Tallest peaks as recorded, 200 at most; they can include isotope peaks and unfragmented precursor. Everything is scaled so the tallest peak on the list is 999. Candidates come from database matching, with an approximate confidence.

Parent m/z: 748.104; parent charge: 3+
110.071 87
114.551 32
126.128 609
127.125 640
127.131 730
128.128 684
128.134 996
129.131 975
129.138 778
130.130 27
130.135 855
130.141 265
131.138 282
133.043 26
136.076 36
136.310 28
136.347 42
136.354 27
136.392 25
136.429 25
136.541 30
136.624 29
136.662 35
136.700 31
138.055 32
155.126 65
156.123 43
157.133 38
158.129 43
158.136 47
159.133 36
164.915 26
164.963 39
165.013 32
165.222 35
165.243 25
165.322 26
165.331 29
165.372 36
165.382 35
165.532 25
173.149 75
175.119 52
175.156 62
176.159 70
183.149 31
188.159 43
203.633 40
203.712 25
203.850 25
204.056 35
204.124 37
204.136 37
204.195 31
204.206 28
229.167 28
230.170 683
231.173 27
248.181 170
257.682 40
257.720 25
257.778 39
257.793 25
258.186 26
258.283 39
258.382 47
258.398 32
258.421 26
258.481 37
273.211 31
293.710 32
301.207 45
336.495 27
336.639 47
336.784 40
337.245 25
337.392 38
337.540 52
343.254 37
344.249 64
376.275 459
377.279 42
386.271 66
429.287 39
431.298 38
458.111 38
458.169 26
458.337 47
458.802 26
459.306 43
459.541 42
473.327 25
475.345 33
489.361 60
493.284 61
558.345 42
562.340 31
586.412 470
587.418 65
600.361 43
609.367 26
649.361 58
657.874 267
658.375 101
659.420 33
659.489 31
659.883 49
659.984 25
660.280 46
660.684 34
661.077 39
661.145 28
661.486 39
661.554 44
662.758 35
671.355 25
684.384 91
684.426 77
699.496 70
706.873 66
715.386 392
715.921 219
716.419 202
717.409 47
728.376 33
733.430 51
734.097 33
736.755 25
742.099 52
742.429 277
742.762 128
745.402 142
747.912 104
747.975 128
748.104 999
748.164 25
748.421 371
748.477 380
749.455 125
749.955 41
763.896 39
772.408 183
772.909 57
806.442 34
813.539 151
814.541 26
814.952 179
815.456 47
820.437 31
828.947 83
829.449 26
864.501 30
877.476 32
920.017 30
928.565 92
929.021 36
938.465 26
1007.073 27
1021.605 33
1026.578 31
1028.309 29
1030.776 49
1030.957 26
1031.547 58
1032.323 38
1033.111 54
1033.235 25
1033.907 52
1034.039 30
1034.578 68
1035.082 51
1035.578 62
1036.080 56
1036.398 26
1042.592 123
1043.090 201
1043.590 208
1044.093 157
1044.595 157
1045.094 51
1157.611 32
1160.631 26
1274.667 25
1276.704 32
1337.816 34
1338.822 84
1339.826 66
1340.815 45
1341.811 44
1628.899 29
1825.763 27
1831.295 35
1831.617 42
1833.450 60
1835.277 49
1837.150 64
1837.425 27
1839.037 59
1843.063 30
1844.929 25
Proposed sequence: (tmt)-RETEPK(tmt)DDNLPIK(tmt)
Probability correct: 0.99
Mods: a TMT 6/10/11-plex tag on the N-terminus, a TMT 6/10/11-plex tag on K6 and a TMT 6/10/11-plex tag on K13
Matched intensity: 60%
From protein: CD2-associated protein (Cd2ap, Q9JLQ0)
Position in protein: 59-71
Taxon: Mus musculus
Stretches of unproven order: T3-E4, P5-K6
Ion assignments: 126.128 tag reporter | 127.125 tag reporter | 127.131 tag reporter | 128.128 tag reporter | 128.134 tag reporter | 129.131 tag reporter | 129.138 tag reporter | 130.130 tag reporter | 130.135 tag reporter | 130.141 tag reporter | 131.138 tag reporter | 230.170 whole tag | 231.173 whole tag isotope | 293.710 y3 2+ | 376.275 y1 | 377.279 y1 isotope | 386.271 b1 | 489.361 y2 | 586.412 y3 | 587.418 y3 isotope | 600.361 b6 2+ | 649.361 b7-NH3 2+ | 657.874 b7 2+ | 658.375 b7 2+ isotope | 699.496 y4 | 706.873 b8-NH3 2+ | 715.386 b8 2+ | 717.409 a4 | 728.376 b4-NH3 | 742.099 precursor-H2O 3+ | 742.429 precursor-NH3 3+ | 742.762 precursor-NH3 3+ isotope | 745.402 b4 | 748.104 precursor 3+ | 763.896 b9-NH3 2+ | 772.408 b9 2+ | 772.909 b9 2+ isotope | 813.539 y5 | 814.541 y5 isotope | 820.437 b10-NH3 2+ | 828.947 b10 2+ | 829.449 b10 2+ isotope | 864.501 y11 2+ | 877.476 b11 2+ | 920.017 y12-H2O 2+ | 928.565 y6 | 929.021 y12 2+ | 1839.037 y12-H2O

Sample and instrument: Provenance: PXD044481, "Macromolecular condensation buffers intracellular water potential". This one is from Mus musculus. Sample conditions: material: primary lung fibroblasts; tmt channels: control, hypoosmotic, hyperosmotic, low temperature, high temperature (duplicates) mixed in one run. The digesting enzyme was trypsin. The fragmentation method was HCD, and the measurements were made on Q Exactive.